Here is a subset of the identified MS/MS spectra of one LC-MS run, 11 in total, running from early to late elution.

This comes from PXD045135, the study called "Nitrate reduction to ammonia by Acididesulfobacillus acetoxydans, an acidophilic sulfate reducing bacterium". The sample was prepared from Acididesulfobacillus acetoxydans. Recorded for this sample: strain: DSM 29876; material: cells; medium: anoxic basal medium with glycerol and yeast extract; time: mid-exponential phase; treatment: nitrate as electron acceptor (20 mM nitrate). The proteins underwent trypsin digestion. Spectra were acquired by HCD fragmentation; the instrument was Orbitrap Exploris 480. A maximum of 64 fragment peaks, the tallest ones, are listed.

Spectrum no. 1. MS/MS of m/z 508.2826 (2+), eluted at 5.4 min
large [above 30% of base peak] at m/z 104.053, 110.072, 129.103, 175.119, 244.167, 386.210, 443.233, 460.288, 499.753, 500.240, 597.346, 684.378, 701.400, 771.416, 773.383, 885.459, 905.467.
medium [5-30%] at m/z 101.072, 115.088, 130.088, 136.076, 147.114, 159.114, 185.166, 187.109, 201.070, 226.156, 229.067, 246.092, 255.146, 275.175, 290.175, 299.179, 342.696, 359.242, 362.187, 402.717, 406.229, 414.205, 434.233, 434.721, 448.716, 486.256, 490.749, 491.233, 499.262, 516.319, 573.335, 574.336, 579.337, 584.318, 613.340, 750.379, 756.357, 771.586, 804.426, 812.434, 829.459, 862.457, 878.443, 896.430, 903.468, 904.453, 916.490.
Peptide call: VSQGQGAIQK
Assignment confidence: confident
Alternative assignments: none
Modifications: none; Precursor error: +4.8 ppm; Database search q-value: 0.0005
Ion assignments:
- 101.072: imm Q
- 129.103: y1-H2O
- 130.088: y1-NH3
- 147.114: y1
- 159.114: a2
- 187.109: b2
- 275.175: y2
- 516.319: y5
- 684.378: y7-NH3
- 701.400: y7
- 812.434: y8-NH3
- 829.459: y8
- 916.490: y9
Apparently also in the isolation window: MNSSHTALR/2 at m/z 508.75, with y1 175.119, b2 246.092, y3 359.242, y4 460.288, y7 771.416, y8 885.459

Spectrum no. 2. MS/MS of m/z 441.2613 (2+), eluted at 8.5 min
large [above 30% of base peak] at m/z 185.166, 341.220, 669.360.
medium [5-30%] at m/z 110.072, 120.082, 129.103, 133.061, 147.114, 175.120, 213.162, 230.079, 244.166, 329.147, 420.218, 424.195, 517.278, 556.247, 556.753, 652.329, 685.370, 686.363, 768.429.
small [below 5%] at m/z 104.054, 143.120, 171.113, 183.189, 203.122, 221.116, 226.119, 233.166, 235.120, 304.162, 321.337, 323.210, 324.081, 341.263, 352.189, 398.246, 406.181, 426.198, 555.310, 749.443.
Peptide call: LVNDVPPK
Assignment confidence: confident
Alternative assignments: none
Modifications: none; Precursor error: +7.1 ppm; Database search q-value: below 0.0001
Ion assignments:
- 129.103: y1-H2O
- 147.114: y1
- 185.166: a2
- 213.162: b2
- 230.079: int. ND
- 244.166: y2
- 323.210: y3-H2O
- 329.147: int. VND
- 341.220: y3
- 426.198: int. NDVP
- 652.329: y6-NH3
- 669.360: y6
- 768.429: y7

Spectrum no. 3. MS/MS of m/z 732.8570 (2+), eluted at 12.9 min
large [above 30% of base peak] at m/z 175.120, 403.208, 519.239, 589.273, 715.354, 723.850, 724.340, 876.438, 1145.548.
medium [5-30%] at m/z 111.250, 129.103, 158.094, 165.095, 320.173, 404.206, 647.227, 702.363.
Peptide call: RYPGDLSGGMQQR
Assignment confidence: probable
Alternative assignments: none
Modifications: none; Precursor error: +3.8 ppm; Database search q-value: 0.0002
Ion assignments:
- 158.094: y1-NH3
- 175.120: y1
- 320.173: b2
- 589.273: b5
- 702.363: b6
- 723.850: precursor-H2O²⁺
- 724.340: precursor-NH3²⁺
- 876.438: y8
- 1145.548: y11

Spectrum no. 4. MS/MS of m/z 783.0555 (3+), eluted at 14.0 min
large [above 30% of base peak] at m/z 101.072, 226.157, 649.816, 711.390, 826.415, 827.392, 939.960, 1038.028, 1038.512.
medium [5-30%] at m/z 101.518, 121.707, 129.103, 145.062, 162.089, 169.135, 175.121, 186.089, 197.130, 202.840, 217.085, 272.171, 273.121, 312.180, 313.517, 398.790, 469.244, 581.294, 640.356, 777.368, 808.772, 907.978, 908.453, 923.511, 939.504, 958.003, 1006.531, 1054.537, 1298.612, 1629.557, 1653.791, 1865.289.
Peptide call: SGQPVPKPEEPM[Oxidation]DLDATQVHR
Assignment confidence: confident
Alternative assignments: none
Modifications: oxidation on M12; Precursor error: +7.3 ppm; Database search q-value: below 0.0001
Ion assignments:
- 101.072: imm Q
- 145.062: b2
- 169.135: int. PV-CO
- 175.121: y1
- 186.089: int. GQ
- 197.130: int. PV
- 226.157: int. PK
- 273.121: b3
- 312.180: y2
- 469.244: b5
- 581.294: int. PKPEE
- 640.356: y5
- 649.816: y11²⁺
- 711.390: y6
- 777.368: precursor-NH3³⁺
- 826.415: y7
- 827.392: y14²⁺
- 939.504: y8
- 939.960: y16²⁺
- 1038.028: y18²⁺
- 1054.537: y9
- 1298.612: y11
- 1653.791: y14

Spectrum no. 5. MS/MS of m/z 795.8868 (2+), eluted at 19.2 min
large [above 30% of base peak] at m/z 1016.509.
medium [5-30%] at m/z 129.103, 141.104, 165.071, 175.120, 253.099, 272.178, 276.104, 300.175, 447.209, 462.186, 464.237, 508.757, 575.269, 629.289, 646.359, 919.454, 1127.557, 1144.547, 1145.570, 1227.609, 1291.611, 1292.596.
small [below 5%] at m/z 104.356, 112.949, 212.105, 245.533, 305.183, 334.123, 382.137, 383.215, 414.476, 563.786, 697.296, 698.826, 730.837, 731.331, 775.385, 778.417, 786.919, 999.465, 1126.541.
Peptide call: IWM[Oxidation]QPGSESAEAIR
Assignment confidence: confident
Alternative assignments: none
Modifications: oxidation on M3; Precursor error: +5.2 ppm; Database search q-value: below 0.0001
Ion assignments:
- 175.120: y1
- 272.178: a2
- 276.104: int. M[Oxidation]Q
- 300.175: b2
- 334.123: int. WM[Oxidation]
- 447.209: b3
- 462.186: int. WM[Oxidation]Q
- 508.757: y10²⁺
- 563.786: y11-H2O²⁺
- 575.269: b4
- 646.359: y6
- 730.837: y13-NH3²⁺
- 919.454: y9
- 1016.509: y10
- 1126.541: y11-H2O
- 1127.557: y11-NH3
- 1227.609: y12-CH4SO
- 1291.611: y12

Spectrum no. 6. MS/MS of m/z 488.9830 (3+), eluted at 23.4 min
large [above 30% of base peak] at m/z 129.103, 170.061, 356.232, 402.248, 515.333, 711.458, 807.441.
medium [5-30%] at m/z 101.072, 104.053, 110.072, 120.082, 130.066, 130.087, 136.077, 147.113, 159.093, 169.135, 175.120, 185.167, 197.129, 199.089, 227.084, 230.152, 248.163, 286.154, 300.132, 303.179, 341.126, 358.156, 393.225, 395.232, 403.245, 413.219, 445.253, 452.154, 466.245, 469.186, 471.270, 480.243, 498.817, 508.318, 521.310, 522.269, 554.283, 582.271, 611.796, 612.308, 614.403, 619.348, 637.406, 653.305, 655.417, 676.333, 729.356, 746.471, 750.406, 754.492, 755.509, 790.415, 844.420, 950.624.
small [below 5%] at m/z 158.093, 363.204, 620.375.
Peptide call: LKQVVSVPVIVAGR
Assignment confidence: confident
Alternative assignments: none
Modifications: none; Precursor error: +5.7 ppm; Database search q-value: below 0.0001
Ion assignments:
- 101.072: imm Q
- 158.093: y1-NH3
- 175.120: y1
- 286.154: y3-NH3
- 303.179: y3
- 356.232: y7²⁺
- 402.248: y4
- 498.817: y10²⁺
- 515.333: y5
- 614.403: y6
- 637.406: b6-H2O
- 655.417: b6
- 711.458: y7
- 754.492: b7

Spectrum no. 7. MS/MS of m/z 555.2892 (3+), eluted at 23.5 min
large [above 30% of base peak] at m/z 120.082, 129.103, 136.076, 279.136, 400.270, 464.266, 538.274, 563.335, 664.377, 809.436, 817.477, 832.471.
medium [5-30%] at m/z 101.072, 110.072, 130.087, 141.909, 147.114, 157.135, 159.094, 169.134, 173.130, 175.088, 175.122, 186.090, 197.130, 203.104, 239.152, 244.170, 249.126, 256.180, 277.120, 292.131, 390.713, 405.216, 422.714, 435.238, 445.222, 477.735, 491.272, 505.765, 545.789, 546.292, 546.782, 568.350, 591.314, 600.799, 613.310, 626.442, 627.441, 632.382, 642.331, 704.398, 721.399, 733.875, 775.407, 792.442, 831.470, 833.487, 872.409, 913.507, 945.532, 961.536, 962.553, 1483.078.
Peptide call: VRPM[Oxidation]EGWQTVAFAR
Assignment confidence: probable
Alternative assignments: none
Modifications: oxidation on M4; Precursor error: +9.4 ppm; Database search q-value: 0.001
Ion assignments:
- 101.072: imm Q
- 120.082: imm F
- 159.094: imm W
- 175.122: y1
- 239.152: b2-NH3
- 256.180: b2
- 464.266: y4
- 563.335: y5
- 600.799: b10²⁺
- 664.377: y6
- 775.407: y7-NH3
- 792.442: y7
- 872.409: b7

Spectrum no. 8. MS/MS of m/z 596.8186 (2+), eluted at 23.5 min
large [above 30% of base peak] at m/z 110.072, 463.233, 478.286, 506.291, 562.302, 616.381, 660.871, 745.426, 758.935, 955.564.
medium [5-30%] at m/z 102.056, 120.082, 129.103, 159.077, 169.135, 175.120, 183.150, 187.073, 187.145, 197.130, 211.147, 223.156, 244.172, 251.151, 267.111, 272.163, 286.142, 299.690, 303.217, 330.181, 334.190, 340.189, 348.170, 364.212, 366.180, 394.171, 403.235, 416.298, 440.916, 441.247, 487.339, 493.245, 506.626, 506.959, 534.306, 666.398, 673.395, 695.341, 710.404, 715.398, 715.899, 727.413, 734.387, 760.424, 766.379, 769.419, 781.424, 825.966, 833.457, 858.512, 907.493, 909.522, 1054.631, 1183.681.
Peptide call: GEVFSGQDIIK
Assignment confidence: probable
Alternative assignments: none
Modifications: none; Precursor error: +7.6 ppm; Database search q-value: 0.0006
Ion assignments:
- 102.056: imm E
- 120.082: imm F
- 129.103: y1-H2O
- 159.077: a2
- 187.073: b2
- 286.142: b3
- 616.381: y5
- 673.395: y6
- 760.424: y7
- 907.493: y8
Apparently also in the isolation window: TGIPVHEVPLEEALKR/3 at m/z 596.67, with y1 175.120, b3 272.163, y2 303.217, y3 416.298, y4 487.339, b7 734.387, y6 745.426, b8 833.457, y7 858.512, y8 955.564, y9 1054.631, y10 1183.681

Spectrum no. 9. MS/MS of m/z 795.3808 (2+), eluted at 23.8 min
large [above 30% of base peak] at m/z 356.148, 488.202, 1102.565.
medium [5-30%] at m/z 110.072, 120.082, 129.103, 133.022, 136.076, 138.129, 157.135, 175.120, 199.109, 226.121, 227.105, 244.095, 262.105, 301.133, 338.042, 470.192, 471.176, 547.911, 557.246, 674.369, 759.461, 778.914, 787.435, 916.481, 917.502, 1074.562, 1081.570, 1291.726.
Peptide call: RFAEGLIEGEPEEN
Assignment confidence: probable
Alternative assignments: none
Modifications: none; Precursor error: +6.4 ppm; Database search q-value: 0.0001
Ion assignments:
- 120.082: imm F
- 199.109: int. EP-CO
- 227.105: int. EP
- 244.095: y2-H2O
- 262.105: y2
- 356.148: int. EPE
- 470.192: y4-H2O
- 471.176: y4-NH3
- 488.202: y4
- 674.369: b6
- 759.461: a7
- 787.435: b7
- 916.481: b8
- 1074.562: a10
- 1102.565: b10

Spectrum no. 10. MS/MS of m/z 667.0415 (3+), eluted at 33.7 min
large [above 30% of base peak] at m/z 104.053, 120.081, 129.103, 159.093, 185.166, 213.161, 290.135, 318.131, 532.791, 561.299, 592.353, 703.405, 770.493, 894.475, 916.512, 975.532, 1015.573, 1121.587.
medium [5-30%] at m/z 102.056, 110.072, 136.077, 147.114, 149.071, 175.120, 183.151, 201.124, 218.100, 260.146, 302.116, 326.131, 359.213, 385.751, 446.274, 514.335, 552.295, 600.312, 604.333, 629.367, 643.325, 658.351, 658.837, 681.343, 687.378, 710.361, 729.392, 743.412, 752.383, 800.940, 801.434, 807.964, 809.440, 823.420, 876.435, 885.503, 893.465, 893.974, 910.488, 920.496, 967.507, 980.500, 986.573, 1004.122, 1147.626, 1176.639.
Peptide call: VLWDLDGTLTDPKVGITR
Assignment confidence: confident
Alternative assignments: none
Modifications: none; Precursor error: +12.0 ppm; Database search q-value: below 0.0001
Ion assignments:
- 159.093: imm W
- 175.120: y1
- 185.166: a2
- 213.161: b2
- 385.751: y7²⁺
- 446.274: y4
- 629.367: y12²⁺
- 743.412: y14²⁺
- 770.493: y7
- 800.940: y15²⁺
- 893.974: y16²⁺
- 894.475: y16²⁺ iso1
- 986.573: y9
Apparently also in the isolation window: MGHIELAAPVSHIWYFK/3 at m/z 667.01, with y1 147.114, b3 326.131, y4 643.325, b6 681.343, b7 752.383, b8 823.420, y7 980.500

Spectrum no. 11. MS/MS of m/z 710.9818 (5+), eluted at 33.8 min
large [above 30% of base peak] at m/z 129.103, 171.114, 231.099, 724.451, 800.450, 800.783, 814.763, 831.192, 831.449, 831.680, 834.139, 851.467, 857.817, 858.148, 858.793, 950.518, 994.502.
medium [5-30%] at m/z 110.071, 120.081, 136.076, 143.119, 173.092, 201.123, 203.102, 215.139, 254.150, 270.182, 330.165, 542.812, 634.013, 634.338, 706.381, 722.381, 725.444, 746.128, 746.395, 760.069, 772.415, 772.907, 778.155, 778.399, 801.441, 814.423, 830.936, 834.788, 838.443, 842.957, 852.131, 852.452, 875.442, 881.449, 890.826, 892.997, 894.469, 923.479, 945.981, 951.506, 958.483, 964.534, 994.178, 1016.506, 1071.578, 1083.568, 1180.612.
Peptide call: TEVIKPEEALYLFQKTEDEEKAEELLKTAR
Assignment confidence: probable
Alternative assignments: none
Modifications: none; Precursor error: +7.7 ppm; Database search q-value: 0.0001
Ion assignments:
- 120.081: imm F
- 136.076: imm Y
- 203.102: a2
- 231.099: b2
- 330.165: b3
- 722.381: y18³⁺
- 760.069: y19³⁺
- 814.423: y20³⁺
- 814.763: y20³⁺ iso1
- 830.936: y14²⁺
- 831.449: b14²⁺
- 852.131: y21³⁺
- 881.449: y15²⁺
- 994.178: y25³⁺